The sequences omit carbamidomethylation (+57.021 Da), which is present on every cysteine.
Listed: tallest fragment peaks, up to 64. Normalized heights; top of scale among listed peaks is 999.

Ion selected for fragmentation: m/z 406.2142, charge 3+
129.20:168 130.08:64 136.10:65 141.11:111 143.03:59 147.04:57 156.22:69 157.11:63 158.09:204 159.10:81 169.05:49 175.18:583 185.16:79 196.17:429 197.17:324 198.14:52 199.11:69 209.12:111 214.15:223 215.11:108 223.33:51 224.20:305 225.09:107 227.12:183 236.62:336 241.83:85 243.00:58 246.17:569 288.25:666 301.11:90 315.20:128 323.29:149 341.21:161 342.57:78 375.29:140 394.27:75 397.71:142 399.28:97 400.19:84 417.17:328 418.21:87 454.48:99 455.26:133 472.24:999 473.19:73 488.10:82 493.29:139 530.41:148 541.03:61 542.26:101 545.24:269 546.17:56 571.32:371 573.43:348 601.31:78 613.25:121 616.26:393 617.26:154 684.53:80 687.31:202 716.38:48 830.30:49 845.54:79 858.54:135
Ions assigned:
ion	m/z
y1 +R	175.18
y2 +I	288.25
y3 +E	417.17
y3^2	209.12
y4 +L	530.41
y5 +A	601.31
y5^2	301.11
y6 +D	716.38
y7 +E	845.54
y9^2 +SR	545.24
y10^2 +G	573.43
b2 +AG	129.20
b6	616.26
b7 +A	687.31
y1-NH3	158.09
y3-H2O	399.28
y3+i	418.21
b6+i	617.26
Sequence: AGSREDALEIR
Assignment confidence: 99%
Mods: none
Calculated mass: 1215.6208 Da
Error: +0.0 ppm
Bond coverage: 9 of 10
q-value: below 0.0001

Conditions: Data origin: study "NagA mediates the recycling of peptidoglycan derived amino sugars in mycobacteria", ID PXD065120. Biological source: Mycolicibacterium smegmatis. Sample details: material: whole cells; medium: Middlebrook 7H9; time: mid-exponential phase (OD600 0.8); genotype: nagA deletion mutant. The protease here was trypsin. Instrument: Orbitrap Fusion. The fragment scans are low resolution (about ±0.5 m/z).